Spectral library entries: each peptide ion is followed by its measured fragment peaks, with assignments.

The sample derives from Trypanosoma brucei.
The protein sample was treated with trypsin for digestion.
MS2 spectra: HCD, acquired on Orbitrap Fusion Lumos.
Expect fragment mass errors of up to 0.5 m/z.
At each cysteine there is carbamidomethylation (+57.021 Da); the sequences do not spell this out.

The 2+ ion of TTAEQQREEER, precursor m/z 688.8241
mz[130.1]=143;
mz[157.1]=97 y1-18;
mz[158.2]=67;
mz[173.2]=84;
mz[175.2]=1000 y1 or a2;
mz[185.2]=236 b2-18;
mz[201.2]=88;
mz[203.1]=245 b2;
mz[256.2]=246 b3-18;
mz[257.2]=59;
mz[287.2]=58 y2-17;
mz[304.2]=996 y2;
mz[305.2]=110;
mz[403.2]=76 b4;
mz[415.2]=69 y3-18;
mz[433.3]=194 y3;
mz[479.2]=122;
mz[487.9]=483 y7^2+;
mz[544.3]=123 y4-18;
mz[552.5]=76 y8^2+;
mz[562.3]=212 y4;
mz[571.0]=58;
mz[579.5]=80;
mz[588.0]=130 y9^2+;
mz[629.4]=58 y10-18^2+;
mz[638.5]=88 y10^2+;
mz[649.6]=98;
mz[658.2]=247;
mz[659.3]=142;
mz[666.9]=796;
mz[667.5]=653;
mz[671.3]=140;
mz[672.2]=69;
mz[679.8]=223 prec-18^2+;
mz[680.5]=582;
mz[701.4]=153 y5-17;
mz[812.5]=62;
mz[815.4]=71 b7;
mz[829.5]=196 y6-17;
mz[830.4]=76 y6-17 isotope;
mz[940.5]=108;
mz[944.5]=132 b8;
mz[945.5]=61 b8 isotope;
mz[957.5]=252 y7-17;
mz[958.5]=90 y7-17 isotope;
mz[1029.6]=89;
mz[1043.6]=60;
mz[1045.6]=218 a9;
mz[1046.6]=128;
mz[1069.6]=62;
mz[1073.6]=566 b9;
mz[1074.5]=303 b9 isotope;
mz[1086.6]=234 y8-17;
mz[1087.6]=125 y8-17 isotope;
mz[1114.6]=94;
mz[1115.6]=59;
mz[1157.6]=342 y9-17;
mz[1158.6]=221 y9-17 isotope;
mz[1174.6]=156 y9;
mz[1175.6]=87 y9 isotope;
mz[1202.6]=323 b10;
mz[1203.6]=188 b10 isotope;
mz[1220.6]=180;
mz[1221.6]=112
How sure: 0.99